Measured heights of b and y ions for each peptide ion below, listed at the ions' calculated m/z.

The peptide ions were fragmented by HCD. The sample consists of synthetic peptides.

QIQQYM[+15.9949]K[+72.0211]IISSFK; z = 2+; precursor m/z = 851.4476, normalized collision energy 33
147.113 995 y(1)
242.150 702 b(2)
294.181 535 y(2)
370.208 290 b(3)
381.213 345 y(3)
468.245 999 y(4)
581.329 863 y(5)
694.413 364 y(6)
894.529 447 y(7)
1041.565 223 y(8)
1204.628 421 y(9)
1460.745 386 y(11)

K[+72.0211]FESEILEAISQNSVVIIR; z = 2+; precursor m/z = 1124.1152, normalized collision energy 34
175.119 255 y(1)
288.203 146 y(2)
348.192 394 b(2)
401.287 249 y(3)
477.234 531 b(3)
500.355 176 y(4)
564.266 88 b(4)
599.424 54 y(5)
686.456 114 y(6)
693.309 173 b(5)
800.499 159 y(7)
806.393 120 b(6)
874.441 21 b(15)^2+
919.477 48 b(7)
928.557 184 y(8)
1015.589 999 y(9)
1048.520 34 b(8)
1119.557 59 b(9)
1128.674 548 y(10)
1199.711 751 y(11)
1328.753 687 y(12)
1441.837 693 y(13)
1554.921 322 y(14)
1683.964 109 y(15)
1770.996 150 y(16)
1900.039 78 y(17)

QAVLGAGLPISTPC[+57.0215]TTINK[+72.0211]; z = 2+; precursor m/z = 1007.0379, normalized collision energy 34
200.103 65 b(2)
299.171 118 b(3)
412.255 42 b(4)
469.277 17 b(5)
597.336 25 b(7)
1007.588 999 b(11)

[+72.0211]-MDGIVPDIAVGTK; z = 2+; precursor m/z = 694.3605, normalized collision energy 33
147.113 253 y(1)
305.182 88 y(3)
400.729 69 y(8)^2+
404.250 121 y(4)
475.287 69 y(5)
588.372 135 y(6)
800.451 999 y(8)
899.520 336 y(9)
1012.604 70 y(10)
1184.652 288 y(12)